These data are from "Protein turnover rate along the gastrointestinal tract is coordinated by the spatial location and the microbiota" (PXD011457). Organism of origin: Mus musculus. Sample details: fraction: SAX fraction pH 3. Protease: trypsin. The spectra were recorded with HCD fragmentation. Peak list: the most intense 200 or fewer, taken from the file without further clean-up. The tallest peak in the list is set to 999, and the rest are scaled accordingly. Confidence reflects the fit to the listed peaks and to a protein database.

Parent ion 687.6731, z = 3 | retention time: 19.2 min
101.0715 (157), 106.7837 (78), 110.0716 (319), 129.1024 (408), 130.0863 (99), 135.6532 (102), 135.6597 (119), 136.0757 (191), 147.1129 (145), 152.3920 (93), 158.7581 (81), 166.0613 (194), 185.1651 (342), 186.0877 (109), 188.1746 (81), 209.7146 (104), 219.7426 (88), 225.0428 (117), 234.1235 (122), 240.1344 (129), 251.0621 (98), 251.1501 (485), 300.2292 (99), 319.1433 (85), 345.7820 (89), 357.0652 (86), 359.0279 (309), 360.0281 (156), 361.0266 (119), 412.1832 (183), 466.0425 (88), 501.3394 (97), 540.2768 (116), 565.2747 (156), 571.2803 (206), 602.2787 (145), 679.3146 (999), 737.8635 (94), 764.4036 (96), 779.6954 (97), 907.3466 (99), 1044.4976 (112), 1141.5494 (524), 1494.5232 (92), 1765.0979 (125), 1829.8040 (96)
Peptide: IHNAENIQPGEQKYEYK (90%)
Modified residues: none | Intensity explained: 55% | Backbone bonds with an ion: 7 of 16 | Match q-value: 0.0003 | Protein match: Eukaryotic translation initiation factor 4 gamma 1 (Eif4g1, Q6NZJ6) | Protein positions: 585-601 | Taxon: Mus musculus
Identified fragments:
679.3146 → b6
1141.5494 → y9
251.1501 → b2
129.1024 → y1-18
110.0716 → H immonium
571.2803 → y9(2+)
136.0757 → Y immonium
412.1832 → int(QPGE)
101.0715 → Q immonium
565.2747 → b5
602.2787 → y4
147.1129 → y1
540.2768 → int(PGEQK)
1044.4976 → y8
186.0877 → int(NA)
130.0863 → y1-17